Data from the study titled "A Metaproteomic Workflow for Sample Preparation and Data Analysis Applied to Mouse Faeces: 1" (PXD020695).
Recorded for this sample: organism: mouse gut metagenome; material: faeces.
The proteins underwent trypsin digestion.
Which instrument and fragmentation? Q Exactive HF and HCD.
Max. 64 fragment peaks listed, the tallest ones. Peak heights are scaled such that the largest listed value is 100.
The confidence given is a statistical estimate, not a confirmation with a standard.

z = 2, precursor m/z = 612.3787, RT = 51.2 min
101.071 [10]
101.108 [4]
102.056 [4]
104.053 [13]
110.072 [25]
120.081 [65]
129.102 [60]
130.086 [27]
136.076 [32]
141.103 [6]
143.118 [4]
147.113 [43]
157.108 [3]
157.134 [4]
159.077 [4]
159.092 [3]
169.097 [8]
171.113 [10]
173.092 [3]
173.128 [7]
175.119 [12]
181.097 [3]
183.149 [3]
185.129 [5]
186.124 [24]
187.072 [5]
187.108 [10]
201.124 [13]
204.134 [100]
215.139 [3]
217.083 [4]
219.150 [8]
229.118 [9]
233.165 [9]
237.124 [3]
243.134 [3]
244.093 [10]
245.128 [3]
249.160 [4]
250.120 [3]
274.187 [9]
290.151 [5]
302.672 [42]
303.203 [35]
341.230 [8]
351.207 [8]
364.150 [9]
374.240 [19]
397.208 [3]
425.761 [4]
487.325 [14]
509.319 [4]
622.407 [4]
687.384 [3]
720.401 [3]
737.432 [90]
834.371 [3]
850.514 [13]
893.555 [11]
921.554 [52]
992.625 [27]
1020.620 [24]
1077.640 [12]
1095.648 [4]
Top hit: RIAPALDIAVGK (prob. 0.98)
Formula: C55H98N16O15
Calculated mass: 1222.7398 Da
Mass error: +2.5 ppm
Share of listed intensity explained: 67%
Marked peaks:
y1+	147.113
y2+	204.134
y3+	303.203
y4+	374.240
y5+	487.325
b3+	341.230
b5+	509.319
b6+	622.407
b7+	737.432
b8+	850.514
b8++	425.761
b9+	921.554
b10+	1020.620
b11+	1077.640
y1-H2O+	129.102
y1-NH3+	130.086
y2-H2O+	186.124
y2-NH3+	187.108
b7-NH3+	720.401
a9+	893.555
a10+	992.625
AP-CO internal	141.103
AV-CO internal	143.118
IA-CO internal	157.134
AP internal	169.097
AV internal	171.113
IA internal	185.129
LD-CO internal	201.124
LD internal	229.118
PALD internal	397.208
K immonium	101.108